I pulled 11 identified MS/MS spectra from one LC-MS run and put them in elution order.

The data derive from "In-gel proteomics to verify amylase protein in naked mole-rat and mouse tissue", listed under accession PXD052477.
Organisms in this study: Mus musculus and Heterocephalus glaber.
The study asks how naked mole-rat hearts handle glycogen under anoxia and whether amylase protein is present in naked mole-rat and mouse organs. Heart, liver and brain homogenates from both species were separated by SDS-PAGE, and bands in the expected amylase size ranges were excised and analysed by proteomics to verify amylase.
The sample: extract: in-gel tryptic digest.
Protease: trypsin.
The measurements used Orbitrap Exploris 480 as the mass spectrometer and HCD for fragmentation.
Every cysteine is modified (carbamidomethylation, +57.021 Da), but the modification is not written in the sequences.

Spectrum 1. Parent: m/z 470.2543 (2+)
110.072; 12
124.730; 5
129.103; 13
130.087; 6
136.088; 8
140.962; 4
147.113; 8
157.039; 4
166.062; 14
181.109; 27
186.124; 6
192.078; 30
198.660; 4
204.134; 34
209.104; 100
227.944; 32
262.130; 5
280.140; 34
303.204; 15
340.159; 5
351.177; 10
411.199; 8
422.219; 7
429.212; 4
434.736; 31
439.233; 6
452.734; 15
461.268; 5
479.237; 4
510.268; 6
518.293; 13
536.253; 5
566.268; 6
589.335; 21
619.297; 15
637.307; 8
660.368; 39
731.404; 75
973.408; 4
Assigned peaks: [(147.113, "y1 +K"), (204.134, "y2 +G"), (303.204, "y3 +V"), (461.268, "y5 +GT"), (518.293, "y6 +G"), (589.335, "y7 +A"), (660.368, "y8 +A"), (731.404, "y9 +A"), (434.736, "y10^2 +H"), (209.104, "b2 +AH"), (280.140, "b3 +A"), (351.177, "b4 +A"), (422.219, "b5 +A"), (479.237, "b6 +G"), (536.253, "b7 +G"), (637.307, "b8 +T"), (129.103, "y1-H2O"), (130.087, "y1-NH3"), (186.124, "y2-H2O"), (262.130, "b3-H2O"), (619.297, "b8-H2O"), (181.109, "a2"), (110.072, "immonium H")]
Likeliest peptide: AHAAAGGTVGK
Probability: 0.99
Modifications: none | Bond coverage: 10 of 10 | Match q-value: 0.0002 | Observed mass: 938.494 Da

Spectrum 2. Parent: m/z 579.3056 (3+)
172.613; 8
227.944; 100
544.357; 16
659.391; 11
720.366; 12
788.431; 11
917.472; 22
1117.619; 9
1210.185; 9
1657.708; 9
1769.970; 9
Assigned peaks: [(544.357, "y4"), (659.391, "y5 +D"), (788.431, "y6 +E"), (917.472, "y7 +E"), (720.366, "b6")]
Likeliest peptide: KYQQATVEEDQRIK
Probability: 0.90
Modifications: none | Bond coverage: 5 of 13 | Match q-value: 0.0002 | Observed mass: 1734.895 Da

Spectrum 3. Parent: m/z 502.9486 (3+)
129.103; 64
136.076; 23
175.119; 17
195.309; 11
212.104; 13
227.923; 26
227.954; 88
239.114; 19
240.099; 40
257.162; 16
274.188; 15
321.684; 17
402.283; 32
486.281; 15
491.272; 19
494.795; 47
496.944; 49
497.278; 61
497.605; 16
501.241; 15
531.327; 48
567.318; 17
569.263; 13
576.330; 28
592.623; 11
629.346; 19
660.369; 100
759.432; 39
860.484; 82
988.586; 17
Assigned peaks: [(175.119, "y1 +R"), (274.188, "y2 +V"), (402.283, "y3 +K"), (531.327, "y4 +E"), (660.369, "y5 +E"), (759.432, "y6 +V"), (860.484, "y7 +T"), (988.586, "y8 +K"), (494.795, "y8^2"), (576.330, "y9^2 +Y"), (257.162, "y2-NH3"), (321.684, "y5-H2O^2"), (486.281, "y8-NH3^2"), (567.318, "y9-H2O^2"), (239.114, "b2-H2O"), (240.099, "b2-NH3"), (501.241, "b4-H2O"), (629.346, "b5-H2O"), (496.944, "parent-H2O^3"), (497.278, "parent-NH3^3"), (136.076, "immonium Y")]
Likeliest peptide: QQVYKTVEEKVR
Probability: 0.99
Modifications: none | Bond coverage: 9 of 11 | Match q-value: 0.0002 | Observed mass: 1505.824 Da

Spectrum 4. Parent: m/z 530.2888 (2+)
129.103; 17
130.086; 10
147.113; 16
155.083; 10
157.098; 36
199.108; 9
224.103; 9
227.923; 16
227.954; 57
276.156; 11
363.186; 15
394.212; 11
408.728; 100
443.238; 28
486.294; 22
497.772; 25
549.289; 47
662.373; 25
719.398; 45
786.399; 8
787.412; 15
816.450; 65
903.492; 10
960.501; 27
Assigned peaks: [(147.113, "y1 +K"), (276.156, "y2 +E"), (363.186, "y3 +S"), (549.289, "y5 +SV"), (662.373, "y6 +I"), (719.398, "y7 +G"), (816.450, "y8 +P"), (408.728, "y8^2"), (960.501, "y10 +GS"), (157.098, "b2 +VG"), (130.086, "y1-NH3"), (443.238, "y9-H2O^2"), (129.103, "a2"), (155.083, "internal PG")]
Likeliest peptide: VGSPGISVSEK
Probability: 0.99
Modifications: none | Bond coverage: 9 of 10 | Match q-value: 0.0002 | Observed mass: 1058.563 Da

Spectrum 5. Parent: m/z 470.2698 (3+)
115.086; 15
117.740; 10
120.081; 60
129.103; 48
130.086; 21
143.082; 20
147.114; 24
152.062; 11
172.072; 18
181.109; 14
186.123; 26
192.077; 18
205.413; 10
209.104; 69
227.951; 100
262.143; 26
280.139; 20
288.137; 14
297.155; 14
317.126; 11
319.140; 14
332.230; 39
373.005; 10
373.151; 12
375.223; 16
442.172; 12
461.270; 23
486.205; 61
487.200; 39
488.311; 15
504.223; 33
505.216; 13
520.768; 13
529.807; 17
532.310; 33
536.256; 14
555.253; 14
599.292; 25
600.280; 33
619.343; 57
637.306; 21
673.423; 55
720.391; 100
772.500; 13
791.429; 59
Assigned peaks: [(147.114, "y1 +K"), (262.143, "y2 +D"), (375.223, "y3 +L"), (488.311, "y4 +L"), (673.423, "y6 +GK"), (772.500, "y7 +V"), (529.807, "y11^2"), (209.104, "b2 +AH"), (280.139, "b3 +A"), (536.256, "b7"), (637.306, "b8 +T"), (129.103, "y1-H2O"), (130.086, "y1-NH3"), (181.109, "a2")]
Likeliest peptide: AHAAAGGTVGKLLDK
Probability: 0.99
Modifications: none | Bond coverage: 10 of 14 | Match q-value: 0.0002 | Observed mass: 1407.788 Da
Looks chimeric with: QGFGNIATSAEGKK [z=3] - y3 332.230, y4 461.270, b5 504.223, y5 532.310, y6 619.343, y7 720.391, y8 791.429

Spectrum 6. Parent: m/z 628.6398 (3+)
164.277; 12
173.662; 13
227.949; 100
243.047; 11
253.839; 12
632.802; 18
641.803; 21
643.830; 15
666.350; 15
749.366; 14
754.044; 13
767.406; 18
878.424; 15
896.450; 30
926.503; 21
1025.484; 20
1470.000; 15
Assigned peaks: [(666.350, "y5"), (767.406, "y6 +T"), (896.450, "y7 +E"), (1025.484, "y8 +E"), (641.803, "y10^2 +EQ"), (878.424, "y15^2"), (632.802, "y10-H2O^2")]
Likeliest peptide: QATSTLEQEETFEKSR
Probability: 0.90
Modifications: none | Bond coverage: 6 of 15 | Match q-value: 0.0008 | Observed mass: 1882.898 Da

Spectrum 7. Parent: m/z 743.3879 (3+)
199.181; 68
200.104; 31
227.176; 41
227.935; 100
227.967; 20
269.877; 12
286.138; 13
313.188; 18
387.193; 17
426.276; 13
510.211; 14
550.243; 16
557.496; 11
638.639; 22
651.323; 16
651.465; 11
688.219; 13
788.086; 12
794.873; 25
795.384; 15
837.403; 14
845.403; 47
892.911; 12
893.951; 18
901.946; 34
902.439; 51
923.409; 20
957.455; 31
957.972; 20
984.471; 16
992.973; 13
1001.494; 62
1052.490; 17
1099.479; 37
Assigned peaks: [(923.409, "y8"), (651.323, "y11^2 +HLK"), (794.873, "y14^2 +GTE"), (845.403, "y15^2 +T"), (901.946, "y16^2 +I"), (1001.494, "y18^2 +AQ"), (227.176, "b2 +IL"), (426.276, "b4 +AQ"), (957.455, "y17-NH3^2"), (992.973, "y18-NH3^2"), (199.181, "a2"), (200.104, "internal AQ"), (313.188, "internal LAQ")]
Likeliest peptide: ILAQITGTEHLKESETDNTK
Probability: 0.90
Modifications: none | Bond coverage: 6 of 19 | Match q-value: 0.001 | Observed mass: 2227.142 Da

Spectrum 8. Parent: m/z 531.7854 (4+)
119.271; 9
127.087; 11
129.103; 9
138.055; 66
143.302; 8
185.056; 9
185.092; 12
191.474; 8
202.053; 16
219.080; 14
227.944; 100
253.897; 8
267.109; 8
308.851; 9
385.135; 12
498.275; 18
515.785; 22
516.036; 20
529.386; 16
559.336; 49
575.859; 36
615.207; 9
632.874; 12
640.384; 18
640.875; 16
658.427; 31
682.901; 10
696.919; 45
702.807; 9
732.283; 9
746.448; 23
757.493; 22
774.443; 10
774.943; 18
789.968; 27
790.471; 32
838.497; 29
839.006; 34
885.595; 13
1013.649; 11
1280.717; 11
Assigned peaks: [(529.386, "y4"), (658.427, "y5 +E"), (757.493, "y6 +V"), (885.595, "y7 +K"), (1013.649, "y8 +Q"), (575.859, "y9^2 +H"), (640.384, "y10^2 +E"), (696.919, "y11^2 +L"), (746.448, "y12^2 +V"), (789.968, "y13^2 +S"), (838.497, "y14^2 +P"), (559.336, "y14^3"), (219.080, "b2 +AM[Oxidation]"), (732.283, "b7"), (129.103, "y1-H2O"), (385.135, "b4-CH4SO"), (615.207, "b6-H2O"), (515.785, "parent-CH4SO^4"), (185.092, "internal PS"), (267.109, "internal EH"), (516.036, "parent-CH4SO^4 iso1"), (790.471, "y13^2 iso1"), (839.006, "y14^2 iso1")]
Likeliest peptide: AM[Oxidation]DDPSVLEHQKVELLRK
Probability: 0.99
Modifications: oxidation on M2 | Bond coverage: 12 of 17 | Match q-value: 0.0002 | Observed mass: 2123.112 Da

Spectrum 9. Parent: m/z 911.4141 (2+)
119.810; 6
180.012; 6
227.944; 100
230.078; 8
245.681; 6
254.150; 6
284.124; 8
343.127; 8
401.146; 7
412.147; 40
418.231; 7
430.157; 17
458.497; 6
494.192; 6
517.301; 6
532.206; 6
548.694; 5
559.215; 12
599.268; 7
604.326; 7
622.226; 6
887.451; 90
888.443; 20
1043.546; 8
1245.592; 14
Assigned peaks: [(418.231, "y4"), (517.301, "y5 +V"), (604.326, "y6 +S"), (887.451, "y9 +PAD"), (1043.546, "y11 +GV"), (1245.592, "y13 +SD"), (343.127, "b3 +[Acetyl]-ADN"), (430.157, "b4 +S"), (412.147, "b4-H2O"), (559.215, "b5-H2O"), (230.078, "internal DN"), (254.150, "internal GVP"), (284.124, "internal PAD"), (599.268, "internal PADSVE")]
Likeliest peptide: [Acetyl]-ADNSFSDGVPADSVEAAK
Probability: 0.90
Modifications: acetylation on the N-terminus | Bond coverage: 8 of 17 | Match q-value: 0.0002 | Observed mass: 1820.814 Da

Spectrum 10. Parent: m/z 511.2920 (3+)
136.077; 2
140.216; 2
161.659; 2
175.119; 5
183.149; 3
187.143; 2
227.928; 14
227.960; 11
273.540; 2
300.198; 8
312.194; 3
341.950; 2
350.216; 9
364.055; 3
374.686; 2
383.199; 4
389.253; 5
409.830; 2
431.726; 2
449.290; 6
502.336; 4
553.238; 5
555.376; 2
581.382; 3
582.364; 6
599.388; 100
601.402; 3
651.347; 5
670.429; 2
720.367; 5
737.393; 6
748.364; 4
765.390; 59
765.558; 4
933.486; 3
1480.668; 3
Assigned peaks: [(175.119, "y1 +R"), (389.253, "y3 +TI"), (502.336, "y4 +L"), (599.388, "y5 +P"), (300.198, "y5^2"), (670.429, "y6 +A"), (350.216, "b3 +VLH"), (449.290, "b4 +V"), (651.347, "b6 +SD"), (765.390, "b7 +N"), (383.199, "b7^2"), (431.726, "b8^2 +P"), (933.486, "b9 +A"), (581.382, "y5-H2O"), (582.364, "y5-NH3"), (748.364, "b7-NH3"), (374.686, "b7-NH3^2"), (737.393, "a7"), (312.194, "internal PLT")]
Likeliest peptide: VLHVSDNPAPLTIR
Probability: 0.99
Modifications: none | Bond coverage: 9 of 13 | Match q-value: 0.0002 | Observed mass: 1530.854 Da

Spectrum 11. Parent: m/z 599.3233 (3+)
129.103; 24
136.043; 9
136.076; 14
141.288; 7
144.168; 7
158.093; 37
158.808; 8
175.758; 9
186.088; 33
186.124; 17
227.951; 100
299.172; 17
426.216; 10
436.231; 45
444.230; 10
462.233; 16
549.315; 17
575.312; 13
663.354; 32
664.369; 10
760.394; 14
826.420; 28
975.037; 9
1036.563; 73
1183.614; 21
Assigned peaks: [(436.231, "y4"), (549.315, "y5 +L"), (663.354, "y6 +N"), (826.420, "y7 +Y"), (1036.563, "y9 +PL"), (1183.614, "y10 +F"), (186.088, "b2 +NA"), (299.172, "b3 +I"), (760.394, "b7"), (158.093, "a2"), (186.124, "internal GK"), (462.233, "internal EGKF"), (136.076, "immonium Y")]
Likeliest peptide: NAIEGKFPLYNLGFGR
Probability: 0.99
Modifications: none | Bond coverage: 8 of 15 | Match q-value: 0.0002 | Observed mass: 1794.948 Da